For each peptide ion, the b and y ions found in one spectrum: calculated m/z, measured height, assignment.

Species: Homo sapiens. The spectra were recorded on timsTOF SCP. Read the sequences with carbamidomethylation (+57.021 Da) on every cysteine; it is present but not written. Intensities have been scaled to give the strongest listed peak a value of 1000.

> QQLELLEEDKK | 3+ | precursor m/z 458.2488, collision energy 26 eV
257.124 ... 303 "b2+"
275.208 ... 286 "y2+"
370.208 ... 253 "b3+"
381.206 ... 488 "y6++"
390.235 ... 292 "y3+"
437.748 ... 393 "y7++"
499.251 ... 274 "b4+"
502.269 ... 408 "y8++"
519.277 ... 491 "y4+"
558.811 ... 268 "y9++"
612.335 ... 310 "b5+"
613.817 ... 226 "b10++"
648.320 ... 1000 "y5+"
725.419 ... 253 "b6+"
761.404 ... 351 "y6+"
854.462 ... 223 "b7+"
874.488 ... 259 "y7+"

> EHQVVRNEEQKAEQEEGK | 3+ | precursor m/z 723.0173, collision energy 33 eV
459.730 ... 296 "y8++"
494.236 ... 520 "b4+"
588.281 ... 864 "y10++"
593.304 ... 368 "b5+"
689.347 ... 1000 "b11++"
719.321 ... 72 "y6+"
837.408 ... 824 "y14++"
886.942 ... 312 "y15++"
950.972 ... 744 "y16++"
982.459 ... 936 "b16++"
1121.533 ... 280 "b9+"

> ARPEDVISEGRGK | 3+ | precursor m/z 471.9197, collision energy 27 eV
228.146 ... 114 "b2+"
317.169 ... 338 "y6++"
325.198 ... 241 "b3+"
334.672 ... 150 "b6++"
360.235 ... 89 "y3+"
373.711 ... 254 "y7++"
391.214 ... 172 "b7++"
417.257 ... 592 "y4+"
423.246 ... 120 "y8++"
454.241 ... 134 "b4+"
546.299 ... 317 "y5+"
569.268 ... 1000 "b5+"
593.807 ... 315 "y11++"
605.812 ... 264 "b11++"
633.331 ... 929 "y6+"
634.323 ... 173 "b12++"
668.336 ... 794 "b6+"
746.416 ... 78 "y7+"
781.420 ... 61 "b7+"
845.484 ... 120 "y8+"
868.452 ... 180 "b8+"

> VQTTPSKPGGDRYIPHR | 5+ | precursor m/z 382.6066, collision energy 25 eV
228.134 ... 284 "b2+"
312.178 ... 414 "y2+"
409.231 ... 339 "y3+"
421.243 ... 527 "y6++"
507.267 ... 280 "y8++"
522.315 ... 113 "y4+"
535.778 ... 920 "y9++"
584.305 ... 1000 "y10++"
648.352 ... 762 "y11++"
685.378 ... 251 "y5+"
691.868 ... 389 "y12++"
694.352 ... 50 "b13++"
740.394 ... 314 "y13++"
841.479 ... 197 "y6+"

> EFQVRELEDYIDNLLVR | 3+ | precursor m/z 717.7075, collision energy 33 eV
387.271 ... 530 "y3+"
500.355 ... 774 "y4+"
516.261 ... 1000 "b8++"
729.425 ... 685 "y6+"
842.509 ... 494 "y7+"
1005.573 ... 393 "y8+"

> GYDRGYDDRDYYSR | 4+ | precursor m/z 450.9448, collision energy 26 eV
213.111 ... 40 "y3++"
425.214 ... 542 "y3+"
430.206 ... 529 "y6++"
487.720 ... 1000 "y7++"
492.220 ... 249 "b4+"
545.233 ... 240 "y8++"
588.278 ... 378 "y4+"
607.247 ... 769 "b10++"
626.765 ... 480 "y9++"
655.276 ... 573 "y10++"
703.305 ... 484 "y5+"
712.305 ... 249 "b6+"
770.310 ... 365 "b12++"

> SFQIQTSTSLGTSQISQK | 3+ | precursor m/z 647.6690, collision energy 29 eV
235.108 ... 845 "b2+"
345.693 ... 1000 "y6++"
363.166 ... 732 "b3+"
669.349 ... 549 "y13++"
789.920 ... 613 "y15++"
792.389 ... 324 "b7+"
853.950 ... 486 "y16++"
980.468 ... 641 "b9+"

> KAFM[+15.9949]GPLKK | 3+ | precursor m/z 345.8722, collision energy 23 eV
271.687 ... 1000 "y5++"
275.208 ... 220 "y2+"
347.208 ... 716 "b3+"
388.292 ... 899 "y3+"
454.257 ... 844 "y8++"
485.345 ... 908 "y4+"
542.366 ... 927 "y5+"
551.265 ... 661 "b5+"
648.317 ... 615 "b6+"
689.401 ... 908 "y6+"
836.470 ... 596 "y7+"

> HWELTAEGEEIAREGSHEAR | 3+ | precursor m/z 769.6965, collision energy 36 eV
246.156 ... 371 "y2+"
324.146 ... 354 "b2+"
453.188 ... 227 "b3+"
563.292 ... 498 "y10++"
566.272 ... 124 "b4+"
627.813 ... 681 "y11++"
648.299 ... 689 "b11++"
667.320 ... 450 "b5+"
720.845 ... 267 "y13++"
738.357 ... 243 "b6+"
871.409 ... 1000 "y16++"
924.421 ... 227 "b8+"
927.951 ... 327 "y17++"
992.472 ... 371 "y18++"
1012.492 ... 618 "y9+"
1085.512 ... 239 "y19++"

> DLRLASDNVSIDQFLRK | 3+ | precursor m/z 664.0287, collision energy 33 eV
385.219 ... 378 "b3+"
460.272 ... 1000 "y7++"
503.788 ... 594 "y8++"
536.275 ... 783 "b10++"
563.366 ... 678 "y4+"
691.425 ... 336 "y5+"
771.400 ... 503 "b7+"
803.433 ... 769 "y14++"
806.452 ... 455 "y6+"
881.484 ... 581 "y15++"
885.442 ... 406 "b8+"
919.536 ... 413 "y7+"
922.487 ... 720 "b16++"
1006.568 ... 441 "y8+"